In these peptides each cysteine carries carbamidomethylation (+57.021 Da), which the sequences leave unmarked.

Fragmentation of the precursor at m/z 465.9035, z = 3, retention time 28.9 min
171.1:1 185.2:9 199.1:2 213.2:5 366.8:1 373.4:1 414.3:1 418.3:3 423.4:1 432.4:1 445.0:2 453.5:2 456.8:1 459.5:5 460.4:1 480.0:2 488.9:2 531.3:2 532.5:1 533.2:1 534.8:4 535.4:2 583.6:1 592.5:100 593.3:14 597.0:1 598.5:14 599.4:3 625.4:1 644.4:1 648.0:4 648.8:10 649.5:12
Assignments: 534.8 y8^2+; 592.5 y9^2+ +D; 648.8 y10^2+ +I; 213.2 b2 +VI; 185.2 a2
Call: VIDWMAEEFKK, probable
Modifications: none
Molecular formula: C65H98N14O18S
Calculated monoisotopic mass: 1394.6904 Da
Source protein: Chaperone protein DnaK (dnaK, A0AAC9QTZ0)
Protein's organism: Eubacterium limosum
Stretches of unproven order: W4-K11

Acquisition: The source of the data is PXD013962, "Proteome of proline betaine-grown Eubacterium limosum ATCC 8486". Origin (species): Eubacterium limosum. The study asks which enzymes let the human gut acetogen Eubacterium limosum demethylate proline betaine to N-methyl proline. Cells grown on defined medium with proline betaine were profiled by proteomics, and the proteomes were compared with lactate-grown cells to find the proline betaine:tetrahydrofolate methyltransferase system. Sample conditions: strain: ATCC 8486; material: cells; medium: defined medium with 50 mM proline betaine; treatment: growth substrate proline betaine. Peptides were generated by digestion with trypsin. The experiment used Orbitrap Fusion as its mass spectrometer. Expect fragment mass errors of up to 0.5 m/z.